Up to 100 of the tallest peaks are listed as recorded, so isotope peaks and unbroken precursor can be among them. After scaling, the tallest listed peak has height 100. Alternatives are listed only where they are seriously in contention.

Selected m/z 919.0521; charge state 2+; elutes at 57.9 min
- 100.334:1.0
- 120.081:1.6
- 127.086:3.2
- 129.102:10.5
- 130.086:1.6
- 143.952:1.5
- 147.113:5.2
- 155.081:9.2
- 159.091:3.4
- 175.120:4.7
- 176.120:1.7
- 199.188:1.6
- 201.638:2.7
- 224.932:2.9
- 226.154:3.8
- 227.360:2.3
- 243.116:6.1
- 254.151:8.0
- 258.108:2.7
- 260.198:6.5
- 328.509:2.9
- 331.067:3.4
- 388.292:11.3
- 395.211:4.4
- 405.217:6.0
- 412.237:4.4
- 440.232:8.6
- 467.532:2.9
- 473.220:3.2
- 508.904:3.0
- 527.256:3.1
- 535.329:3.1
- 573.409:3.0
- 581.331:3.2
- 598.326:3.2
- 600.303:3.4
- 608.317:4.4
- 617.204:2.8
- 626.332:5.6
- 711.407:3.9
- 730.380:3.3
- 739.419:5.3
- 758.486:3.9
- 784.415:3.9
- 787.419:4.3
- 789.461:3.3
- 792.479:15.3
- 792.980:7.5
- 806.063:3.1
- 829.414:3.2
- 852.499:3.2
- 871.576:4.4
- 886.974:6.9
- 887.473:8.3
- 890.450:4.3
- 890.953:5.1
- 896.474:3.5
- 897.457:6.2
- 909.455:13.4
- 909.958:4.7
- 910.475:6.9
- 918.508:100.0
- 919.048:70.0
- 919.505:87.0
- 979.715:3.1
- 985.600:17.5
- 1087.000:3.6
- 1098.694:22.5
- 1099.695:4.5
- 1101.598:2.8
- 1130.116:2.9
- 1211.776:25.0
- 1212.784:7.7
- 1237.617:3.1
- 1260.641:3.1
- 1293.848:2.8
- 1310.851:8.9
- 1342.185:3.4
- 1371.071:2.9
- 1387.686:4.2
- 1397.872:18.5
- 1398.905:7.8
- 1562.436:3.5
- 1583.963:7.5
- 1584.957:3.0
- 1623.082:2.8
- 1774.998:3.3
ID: GPVWSVLLNIQEIKLK
Chance of being right: 99%
Molecular formula: C87H145N21O22; Matched intensity: 45%; Precursor neutral mass: 1836.090 Da
Labelled peaks: y1 at 147.113; y2 at 260.198; y3 at 388.292; y6 at 758.486; y7 at 871.576; y8 at 985.600; y9 at 1098.694; y10 at 1211.776; y11 at 1310.851; y12 at 1397.872; y13 at 1583.963; y13^2 at 792.479; b2 at 155.081; b3 at 254.151; b4 at 440.232; b5 at 527.256; b6 at 626.332; b7 at 739.419; b8 at 852.499; b14^2 at 789.461; y1-18 at 129.102; y1-17 at 130.086; b6-18 at 608.317; a2 at 127.086; a3 at 226.154; a4 at 412.237; precursor^2 at 919.048; QE internal at 258.108; W immonium at 159.091; y13^2+i at 792.980; y9+i at 1099.695; y10+i at 1212.784; y13+i at 1584.957

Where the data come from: Sample conditions: run type: standard. The method of fragmentation was HCD. The peptides are synthetic standards.